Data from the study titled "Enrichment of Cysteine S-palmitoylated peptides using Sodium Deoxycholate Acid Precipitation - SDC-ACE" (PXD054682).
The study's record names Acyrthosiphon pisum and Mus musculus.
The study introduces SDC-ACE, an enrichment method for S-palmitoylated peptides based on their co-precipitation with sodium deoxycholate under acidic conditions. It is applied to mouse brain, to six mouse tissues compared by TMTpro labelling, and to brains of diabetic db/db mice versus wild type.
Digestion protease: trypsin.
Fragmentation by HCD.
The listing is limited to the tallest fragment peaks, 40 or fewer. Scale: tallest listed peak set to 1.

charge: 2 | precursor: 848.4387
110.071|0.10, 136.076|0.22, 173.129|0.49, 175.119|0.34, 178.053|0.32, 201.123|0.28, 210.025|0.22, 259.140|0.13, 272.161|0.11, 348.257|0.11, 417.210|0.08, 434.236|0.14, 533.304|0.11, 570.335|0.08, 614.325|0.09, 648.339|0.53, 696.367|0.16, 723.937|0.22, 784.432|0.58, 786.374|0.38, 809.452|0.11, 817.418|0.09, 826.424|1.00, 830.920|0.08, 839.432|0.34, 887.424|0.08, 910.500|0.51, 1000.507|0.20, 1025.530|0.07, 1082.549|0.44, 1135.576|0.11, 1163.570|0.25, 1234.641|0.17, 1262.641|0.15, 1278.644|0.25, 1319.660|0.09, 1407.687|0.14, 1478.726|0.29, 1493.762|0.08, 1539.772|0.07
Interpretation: TVAEGRGDTLYVGTTR 0.99
PTMs: none | Error: +2.4 ppm | Share of listed intensity explained: 68% | Cleavages seen: 12 of 15 | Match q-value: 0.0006 | Species: Mus musculus | Order taken from the database: T1-V2, G5-R6
Ions assigned: 175.119 -> y_1, 434.236 -> y_4, 533.304 -> y_5, 696.367 -> y_6, 809.452 -> y_7, 910.500 -> y_8, 1025.530 -> y_9, 1082.549 -> y_10, 648.339 -> y_12++, 201.123 -> b_2, 272.161 -> b_3, 614.325 -> b_6, 786.374 -> b_8, 887.424 -> b_9, 1000.507 -> b_10, 1163.570 -> b_11, 1262.641 -> b_12, 1319.660 -> b_13, 259.140 -> y_2-NH3, 417.210 -> y_4-NH3, 1278.644 -> y_12-NH3, 1407.687 -> y_13-NH3, 1478.726 -> y_14-NH3, 173.129 -> a_2, 1135.576 -> a_11, 1234.641 -> a_12, 839.432 -> parent-H2O++, 136.076 -> imm Y